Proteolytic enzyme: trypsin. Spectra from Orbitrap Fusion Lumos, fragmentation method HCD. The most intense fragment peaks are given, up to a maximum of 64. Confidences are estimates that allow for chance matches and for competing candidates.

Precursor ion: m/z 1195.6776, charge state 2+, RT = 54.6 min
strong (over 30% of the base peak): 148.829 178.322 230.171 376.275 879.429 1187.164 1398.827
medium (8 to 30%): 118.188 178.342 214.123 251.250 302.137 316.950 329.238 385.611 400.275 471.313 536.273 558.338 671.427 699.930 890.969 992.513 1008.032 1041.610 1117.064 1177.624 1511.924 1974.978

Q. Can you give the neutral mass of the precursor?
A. With 1.00728 as the proton mass, (m/z − 1.00728) × 2 = 2389.341 Da.

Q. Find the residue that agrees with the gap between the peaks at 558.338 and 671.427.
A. The gap is 113.089, which matches leucine or isoleucine (L/I), residue mass 113.084.

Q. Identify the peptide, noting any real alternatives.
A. [+229.1629]-VAASIGNAQK[+229.1629]LPMC[+57.0215]DK[+229.1629]
Estimated probability: 99%

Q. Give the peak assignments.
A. 879.429 (y5) | 376.275 (y1) | 230.171 (cleaved tag) | 1187.164 (p-NH3²⁺) | 1398.827 (b10) | 1511.924 (b11) | 329.238 (b1) | 671.427 (b5) | 1008.032 (b15²⁺) | 699.930 (b10²⁺) | 1041.610 (b9) | 558.338 (b4) | 400.275 (b2) | 471.313 (b3) | 992.513 (y6)

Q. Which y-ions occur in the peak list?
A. y1, y5 and y6.

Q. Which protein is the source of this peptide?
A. PDZ and LIM domain protein 1 (PDLIM1, O00151), residues 247 to 262.